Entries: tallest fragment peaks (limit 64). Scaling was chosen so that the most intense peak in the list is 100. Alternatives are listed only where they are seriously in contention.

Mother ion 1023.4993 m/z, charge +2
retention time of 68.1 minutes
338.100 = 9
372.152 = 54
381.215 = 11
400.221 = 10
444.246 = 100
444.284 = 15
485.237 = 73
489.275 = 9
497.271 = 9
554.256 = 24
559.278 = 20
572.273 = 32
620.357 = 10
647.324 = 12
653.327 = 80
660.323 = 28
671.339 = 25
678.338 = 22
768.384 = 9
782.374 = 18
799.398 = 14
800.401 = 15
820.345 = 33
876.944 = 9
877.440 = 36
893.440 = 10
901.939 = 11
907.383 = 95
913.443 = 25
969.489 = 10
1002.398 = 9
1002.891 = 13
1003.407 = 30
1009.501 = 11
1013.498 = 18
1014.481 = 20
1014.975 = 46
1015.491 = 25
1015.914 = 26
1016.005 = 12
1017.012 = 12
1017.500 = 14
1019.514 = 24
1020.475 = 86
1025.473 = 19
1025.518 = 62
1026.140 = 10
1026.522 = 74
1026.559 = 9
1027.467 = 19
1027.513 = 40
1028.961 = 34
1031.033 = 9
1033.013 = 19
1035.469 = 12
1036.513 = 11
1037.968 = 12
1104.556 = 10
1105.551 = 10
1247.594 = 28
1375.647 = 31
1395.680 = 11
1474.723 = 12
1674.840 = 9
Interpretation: NEQLSVQNILSC(cam)TDPEAK
Probability: 99%
PTMs: carbamidomethylation on C12 | Formula: C84H140N24O33S | Mass error: +5.1 ppm | Share of listed intensity explained: 59% | Cleavages seen: 12 of 17 | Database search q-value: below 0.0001 | Observed mass: 2044.984 Da | Residues the ladder does not order: N1-Q3, P15-K18
Peak identities:
338.100 = 9 n/a
372.152 = 54 b3
381.215 = 11 n/a
400.221 = 10 n/a
444.246 = 100 y4
444.284 = 15 n/a
485.237 = 73 b4
489.275 = 9 n/a
497.271 = 9 n/a
554.256 = 24 b5-18
559.278 = 20 y5
572.273 = 32 b5
620.357 = 10 n/a
647.324 = 12 n/a
653.327 = 80 b6-18
660.323 = 28 y6
671.339 = 25 b6
678.338 = 22 n/a
768.384 = 9 n/a
782.374 = 18 b7-17
799.398 = 14 b7
800.401 = 15 n/a
820.345 = 33 y7
876.944 = 9 n/a
877.440 = 36 n/a
893.440 = 10 y16-17^2+
901.939 = 11 n/a
907.383 = 95 y8
913.443 = 25 b8
969.489 = 10 n/a
1002.398 = 9 n/a
1002.891 = 13 n/a
1003.407 = 30 n/a
1009.501 = 11 b9-17
1013.498 = 18 n/a
1014.481 = 20 p-18^2+
1014.975 = 46 p-17^2+
1015.491 = 25 n/a
1015.914 = 26 n/a
1016.005 = 12 n/a
1017.012 = 12 n/a
1017.500 = 14 n/a
1019.514 = 24 n/a
1020.475 = 86 y9
1025.473 = 19 n/a
1025.518 = 62 n/a
1026.140 = 10 n/a
1026.522 = 74 b9
1026.559 = 9 n/a
1027.467 = 19 n/a
1027.513 = 40 n/a
1028.961 = 34 n/a
1031.033 = 9 n/a
1033.013 = 19 n/a
1035.469 = 12 n/a
1036.513 = 11 n/a
1037.968 = 12 n/a
1104.556 = 10 n/a
1105.551 = 10 n/a
1247.594 = 28 y11
1375.647 = 31 y12
1395.680 = 11 n/a
1474.723 = 12 y13
1674.840 = 9 y15

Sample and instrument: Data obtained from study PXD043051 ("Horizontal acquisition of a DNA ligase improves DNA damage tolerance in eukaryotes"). The sample under study is from Adineta vaga. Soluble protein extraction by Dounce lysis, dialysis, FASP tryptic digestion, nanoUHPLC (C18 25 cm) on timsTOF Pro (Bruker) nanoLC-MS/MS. Sample details: material: whole animal soluble protein extract. The sample was digested using trypsin. Mass spectrometer used: timsTOF Pro.